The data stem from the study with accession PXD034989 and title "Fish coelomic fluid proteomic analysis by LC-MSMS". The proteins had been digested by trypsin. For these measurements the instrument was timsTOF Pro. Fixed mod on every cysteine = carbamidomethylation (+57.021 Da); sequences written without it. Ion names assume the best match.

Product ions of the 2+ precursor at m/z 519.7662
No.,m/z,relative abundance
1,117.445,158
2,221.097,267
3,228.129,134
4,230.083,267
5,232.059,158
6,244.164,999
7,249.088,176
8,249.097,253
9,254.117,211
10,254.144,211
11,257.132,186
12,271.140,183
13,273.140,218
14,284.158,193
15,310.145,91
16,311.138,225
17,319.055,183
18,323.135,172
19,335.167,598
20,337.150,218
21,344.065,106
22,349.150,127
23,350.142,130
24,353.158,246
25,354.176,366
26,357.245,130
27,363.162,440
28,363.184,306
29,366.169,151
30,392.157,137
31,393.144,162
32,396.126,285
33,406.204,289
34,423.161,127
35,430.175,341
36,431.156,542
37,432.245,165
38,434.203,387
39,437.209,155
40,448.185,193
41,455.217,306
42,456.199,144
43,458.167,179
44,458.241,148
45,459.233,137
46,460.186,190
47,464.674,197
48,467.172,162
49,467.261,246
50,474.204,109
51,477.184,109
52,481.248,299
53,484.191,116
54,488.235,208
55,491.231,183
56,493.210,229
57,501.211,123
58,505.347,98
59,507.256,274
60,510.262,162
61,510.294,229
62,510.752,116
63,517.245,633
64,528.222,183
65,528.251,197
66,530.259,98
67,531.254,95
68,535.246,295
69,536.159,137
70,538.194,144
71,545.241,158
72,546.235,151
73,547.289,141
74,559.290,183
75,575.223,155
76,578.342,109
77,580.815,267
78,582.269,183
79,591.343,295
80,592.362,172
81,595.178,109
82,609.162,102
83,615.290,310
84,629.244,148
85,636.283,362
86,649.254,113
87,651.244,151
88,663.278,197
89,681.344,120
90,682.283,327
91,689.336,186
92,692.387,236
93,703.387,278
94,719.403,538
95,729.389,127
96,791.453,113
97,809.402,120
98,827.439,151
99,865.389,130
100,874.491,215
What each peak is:
244.164 y2 +PK
357.245 y3 +I
591.343 y5 +AY
719.403 y6 +Q
249.088 b2 +M[Oxidation]T
448.185 b4 +AQ
682.283 b6 +AY
430.175 b4-H2O
431.156 b4-NH3
501.211 b5-H2O
221.097 a2
510.752 precursor-H2O^2
Best candidate: M[Oxidation]TAQAYIPK (confidence 90%)
PTMs: oxidation on M1
Elemental formula: C46H75N11O14S
Monoisotopic mass: 1037.5216 Da
Error: -3.6 ppm
Backbone bonds with an ion: 5 of 8
Residues whose order the peaks leave open: M1-T2, A5-Y6, P8-K9